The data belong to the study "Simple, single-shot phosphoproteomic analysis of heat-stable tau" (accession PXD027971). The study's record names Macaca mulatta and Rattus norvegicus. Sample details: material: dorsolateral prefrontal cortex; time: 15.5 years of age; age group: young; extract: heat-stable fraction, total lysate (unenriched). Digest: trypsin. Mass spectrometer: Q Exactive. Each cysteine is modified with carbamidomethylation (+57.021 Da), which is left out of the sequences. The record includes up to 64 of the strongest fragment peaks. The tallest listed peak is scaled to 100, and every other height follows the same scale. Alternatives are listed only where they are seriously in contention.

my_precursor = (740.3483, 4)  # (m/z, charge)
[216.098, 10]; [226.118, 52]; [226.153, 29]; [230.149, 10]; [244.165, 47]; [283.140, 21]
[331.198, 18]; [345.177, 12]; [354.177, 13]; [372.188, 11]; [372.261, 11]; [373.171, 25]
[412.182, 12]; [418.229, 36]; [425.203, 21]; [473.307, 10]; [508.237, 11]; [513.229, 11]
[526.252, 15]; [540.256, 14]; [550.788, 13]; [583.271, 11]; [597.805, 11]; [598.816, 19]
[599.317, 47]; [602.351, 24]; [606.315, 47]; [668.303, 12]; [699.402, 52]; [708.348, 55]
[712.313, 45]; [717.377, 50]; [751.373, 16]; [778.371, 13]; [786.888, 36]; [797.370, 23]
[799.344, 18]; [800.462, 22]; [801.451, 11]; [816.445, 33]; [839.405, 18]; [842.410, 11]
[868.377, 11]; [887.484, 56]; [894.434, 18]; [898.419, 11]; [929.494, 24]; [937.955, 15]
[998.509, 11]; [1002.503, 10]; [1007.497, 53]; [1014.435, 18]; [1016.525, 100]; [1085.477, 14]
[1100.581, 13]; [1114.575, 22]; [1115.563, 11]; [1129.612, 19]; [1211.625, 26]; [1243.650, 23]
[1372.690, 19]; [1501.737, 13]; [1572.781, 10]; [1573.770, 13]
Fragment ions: {"y2": 244.165, "y3": 372.261, "y4": 473.307, "y5": 602.351, "y6": 717.377, "y7": 816.445, "y8": 887.484, "y9": 1016.525, "y10": 1129.612, "y11": 1243.650, "y12": 1372.690, "y13": 1501.737, "y13(2+)": 751.373, "y14": 1572.781, "y14(2+)": 786.888, "y16(2+)": 894.434, "y17(2+)": 937.955, "b4": 373.171, "b8": 797.370, "b9": 898.419, "y2-H2O": 226.153, "y9-H2O": 998.509, "y14-NH3(2+)": 778.371, "y15-NH3(2+)": 842.410, "b3-H2O": 226.118, "a4": 345.177, "int. SQ": 216.098, "int. TK": 230.149, "int. Q[+0.9840]PPT": 425.203, "int. PPTET": 526.252, "int. PPTETG": 583.271}
Assignment: ATAQ[+0.9840]PPTETGESSQAEENIEAVDETKPK (weak); alternatively ATAQPPTETGESSQAEENIEAVDETKPK with an M+1 precursor (very weak)
A deamidated peptide is hard to tell from a heavier isotope of the unmodified one.